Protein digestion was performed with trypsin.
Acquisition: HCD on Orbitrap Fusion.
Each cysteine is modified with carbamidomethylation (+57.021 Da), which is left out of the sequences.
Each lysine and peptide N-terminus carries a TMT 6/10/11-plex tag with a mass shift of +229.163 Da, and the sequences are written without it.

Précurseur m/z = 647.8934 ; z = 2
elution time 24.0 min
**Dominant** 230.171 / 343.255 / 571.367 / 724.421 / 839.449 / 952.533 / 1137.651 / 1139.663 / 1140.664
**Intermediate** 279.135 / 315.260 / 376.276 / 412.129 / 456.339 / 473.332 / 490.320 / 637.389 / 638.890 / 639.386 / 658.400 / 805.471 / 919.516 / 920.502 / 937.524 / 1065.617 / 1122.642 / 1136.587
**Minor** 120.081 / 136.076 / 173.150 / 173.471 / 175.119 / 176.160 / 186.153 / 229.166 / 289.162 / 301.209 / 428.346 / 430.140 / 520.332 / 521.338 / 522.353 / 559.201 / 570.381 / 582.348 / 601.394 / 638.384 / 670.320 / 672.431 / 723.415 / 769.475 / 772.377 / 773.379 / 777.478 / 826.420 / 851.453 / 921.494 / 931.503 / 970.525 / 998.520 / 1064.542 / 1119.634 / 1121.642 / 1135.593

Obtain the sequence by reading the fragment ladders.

Since the precursor at m/z 647.8934 has charge 2+, its neutral mass is 1293.772 Da.

y ladder, starting at 19.018 for water plus a proton, read from the C-terminus:
y1 376.276: +357.258 = K(+229.16)
y2 490.320: +114.044 = N
y3 637.389: +147.069 = F
y4 724.421: +87.032 = S
y5 839.449: +115.028 = D
y6 952.533: +113.084 = L/I
The gap from the last y ion to the whole peptide (MH+) is 342.25, which corresponds to L/I with the terminal +229.16

Start at 1.007 (a proton) and follow the b series from the N-terminus:
b1 343.255: +342.248 = L/I with the terminal +229.16
b2 456.339: +113.084 = L/I
b3 571.367: +115.028 = D
b4 658.400: +87.033 = S
b5 805.471: +147.071 = F
b6 919.516: +114.045 = N
Step from the final b ion to the whole peptide (MH+ - H2O): 357.25 = K(+229.16)

Assigned peptide LIDSFNK, theoretical mass 1293.770 Da. Caveat: nothing in these steps tells L from I.

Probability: 0.99
Matched peaks: 376.276 -> y1; 490.320 -> y2; 637.389 -> y3; 724.421 -> y4; 839.449 -> y5; 952.533 -> y6; 343.255 -> b1; 456.339 -> b2; 571.367 -> b3; 658.400 -> b4; 805.471 -> b5; 919.516 -> b6; 315.260 -> a1; 428.346 -> a2; 777.478 -> a5; 638.890 -> parent-H2O(2+); 639.386 -> parent-NH3(2+); 120.081 -> imm. F; 230.171 -> intact tag